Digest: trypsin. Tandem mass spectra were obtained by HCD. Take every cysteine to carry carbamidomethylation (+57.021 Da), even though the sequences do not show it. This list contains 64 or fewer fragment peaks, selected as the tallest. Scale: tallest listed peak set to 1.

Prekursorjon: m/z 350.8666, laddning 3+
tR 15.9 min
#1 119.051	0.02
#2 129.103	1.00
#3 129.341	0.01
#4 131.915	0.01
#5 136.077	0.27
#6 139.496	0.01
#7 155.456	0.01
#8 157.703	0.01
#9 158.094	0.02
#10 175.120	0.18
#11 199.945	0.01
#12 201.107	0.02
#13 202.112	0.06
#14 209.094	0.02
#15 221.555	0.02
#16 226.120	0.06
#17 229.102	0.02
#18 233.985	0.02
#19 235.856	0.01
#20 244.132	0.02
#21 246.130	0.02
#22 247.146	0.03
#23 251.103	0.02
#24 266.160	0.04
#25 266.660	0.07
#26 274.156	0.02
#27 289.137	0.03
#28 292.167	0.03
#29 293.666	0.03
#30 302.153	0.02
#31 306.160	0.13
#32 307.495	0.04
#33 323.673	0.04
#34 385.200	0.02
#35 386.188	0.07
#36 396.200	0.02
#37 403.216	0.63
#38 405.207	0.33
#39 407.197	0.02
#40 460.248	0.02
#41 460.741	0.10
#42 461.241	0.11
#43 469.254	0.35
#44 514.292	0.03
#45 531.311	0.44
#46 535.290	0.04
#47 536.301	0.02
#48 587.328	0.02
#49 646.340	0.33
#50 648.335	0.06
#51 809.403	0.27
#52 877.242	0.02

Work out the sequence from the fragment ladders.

From precursor m/z 350.8666 and charge 3+, the neutral mass comes to 1049.578 Da.

y series from the C-terminal end, starting value H2O + H+ (19.018):
y1 175.120: +156.102 = R
y2 306.160: +131.040 = M
y3 403.216: +97.056 = P
y4 531.311: +128.095 = K
y5 646.340: +115.029 = D
y6 809.403: +163.063 = Y
Remainder from the last y ion to MH+: 241.18 = maybe K + L/I; order not shown

What the steps support is [gap 241.18]YDKPMR; they leave the rest open.

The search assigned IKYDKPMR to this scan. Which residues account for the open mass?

IK weighs 241.179, for the gap of 241.18.
Whole peptide: calculated 1049.569 Da, measured 1049.578.

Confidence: 99%
Fragment ions: {"Y immonium": 136.08, "y1-17": 158.09, "y1": 175.12, "int. PM-28": 201.11, "y3^2": 202.11, "int. PM": 229.10, "int. DK": 244.13, "y4^2": 266.16, "y2-17": 289.14, "int. KY": 292.17, "y2": 306.16, "y5^2": 323.67, "y3-17": 386.19, "y6-18^2": 396.20, "y3": 403.22, "y6^2": 405.21, "int. KYD": 407.20, "y7-18^2": 460.25, "y7-17^2": 460.74, "y7-17^2 13C": 461.24, "y7^2": 469.25, "y4": 531.31, "int. KYDK": 535.29, "y5": 646.34, "y6": 809.40}